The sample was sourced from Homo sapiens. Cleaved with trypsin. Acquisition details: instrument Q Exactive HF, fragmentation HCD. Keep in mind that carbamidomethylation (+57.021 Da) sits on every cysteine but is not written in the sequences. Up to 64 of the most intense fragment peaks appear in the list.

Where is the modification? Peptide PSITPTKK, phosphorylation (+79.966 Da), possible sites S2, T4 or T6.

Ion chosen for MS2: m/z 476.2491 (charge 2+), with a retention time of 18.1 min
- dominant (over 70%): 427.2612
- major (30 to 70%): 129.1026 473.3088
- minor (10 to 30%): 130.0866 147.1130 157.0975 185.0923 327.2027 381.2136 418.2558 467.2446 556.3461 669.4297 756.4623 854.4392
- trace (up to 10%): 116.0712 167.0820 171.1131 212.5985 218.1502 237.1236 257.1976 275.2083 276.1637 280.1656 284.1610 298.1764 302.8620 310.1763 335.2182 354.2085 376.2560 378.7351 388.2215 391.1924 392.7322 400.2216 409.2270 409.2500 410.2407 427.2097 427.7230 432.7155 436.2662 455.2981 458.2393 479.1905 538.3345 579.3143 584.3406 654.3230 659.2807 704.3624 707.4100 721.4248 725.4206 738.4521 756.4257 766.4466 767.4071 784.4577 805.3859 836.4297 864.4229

The peptide is PSIT[Phospho]PTKK; the site is T4. When tested against b2 at 185.0923, b3 at 298.1764 and y6 at 767.4071, the placement at T4 holds and the placement at S2 does not. The ions y3 at 376.2560, y4 at 473.3088 and b4 at 479.1905 fit T4 and not T6.

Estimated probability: 99%
Fragment ions: y1-H2O (129.1026); y1-NH3 (130.0866); y1 (147.1130); a2 (157.0975); b2-H2O (167.0820); b2 (185.0923); y2-H2O (257.1976); y2 (275.2083); b3-H2O (280.1656); b3 (298.1764); internal PTK (327.2027); y6-H3PO4++ (335.2182); b7-H3PO4++ (354.2085); y3 (376.2560); y7-H3PO4++ (378.7351); b4-H3PO4 (381.2136); p-H3PO4++ (427.2612); y7++ (427.7230); y4-H2O (455.2981); p-H2O++ (467.2446); y4 (473.3088); b4 (479.1905); y5-H3PO4 (556.3461); b6-H3PO4 (579.3143); y5 (654.3230); b6-H2O (659.2807); y6-H3PO4 (669.4297); b7-H3PO4 (707.4100); y7-H3PO4 (756.4623); y6 (767.4071); b7 (805.3859); y7-H2O (836.4297); y7 (854.4392)